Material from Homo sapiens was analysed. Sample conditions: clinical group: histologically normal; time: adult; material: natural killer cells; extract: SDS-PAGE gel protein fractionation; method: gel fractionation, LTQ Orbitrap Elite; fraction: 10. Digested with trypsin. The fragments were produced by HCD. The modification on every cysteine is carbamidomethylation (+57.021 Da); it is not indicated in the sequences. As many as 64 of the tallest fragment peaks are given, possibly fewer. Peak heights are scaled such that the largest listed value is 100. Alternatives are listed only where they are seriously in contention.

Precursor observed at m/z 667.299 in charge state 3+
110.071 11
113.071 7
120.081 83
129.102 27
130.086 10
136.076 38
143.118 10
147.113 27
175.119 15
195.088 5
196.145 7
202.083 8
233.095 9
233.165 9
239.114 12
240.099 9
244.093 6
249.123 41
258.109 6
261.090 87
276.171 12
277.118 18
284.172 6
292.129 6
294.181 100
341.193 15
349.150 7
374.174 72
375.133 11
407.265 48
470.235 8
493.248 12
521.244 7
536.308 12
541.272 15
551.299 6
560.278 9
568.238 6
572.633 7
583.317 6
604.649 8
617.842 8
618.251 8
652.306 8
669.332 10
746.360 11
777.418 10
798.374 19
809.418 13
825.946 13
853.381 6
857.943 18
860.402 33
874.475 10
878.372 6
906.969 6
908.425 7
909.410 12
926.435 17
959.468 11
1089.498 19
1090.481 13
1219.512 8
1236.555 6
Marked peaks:
| m/z | ion |
|---|---|
| 147.113 | y1+ +K |
| 284.172 | y2+ +H |
| 341.193 | y3+ +G |
| 470.235 | y4+ +E |
| 541.272 | y5+ +A |
| 669.332 | y6+ +Q |
| 798.374 | y7+ +Q[Deamidated] |
| 926.435 | y8+ +Q |
| 1089.498 | y9+ +Y |
| 1236.555 | y10+ +F |
| 277.118 | b2+ +FE |
| 129.102 | y1-H2O+ |
| 130.086 | y1-NH3+ |
| 652.306 | y6-NH3+ |
| 908.425 | y8-H2O+ |
| 909.410 | y8-NH3+ |
| 853.381 | y15-H2O++ |
| 249.123 | a2+ |
| 240.099 | int. AEG-H2O |
| 258.109 | int. AEG |
| 349.150 | int. SNF |
| 568.238 | int. FYQQ[Deamidated] |
| 110.071 | imm(H) |
| 120.081 | imm(F) |
| 136.076 | imm(Y) |
Putative peptide: FEQSASNFYQQ[Deamidated]QAEGHK, probability 95%
PTMs: deamidation on Q11
Chemical formula: C87H122N24O31
Intensity explained: 40%
Bonds covered: 11 of 16
Organism: Homo sapiens
Order not fixed by the main ion series: F1-E2, Q3-N7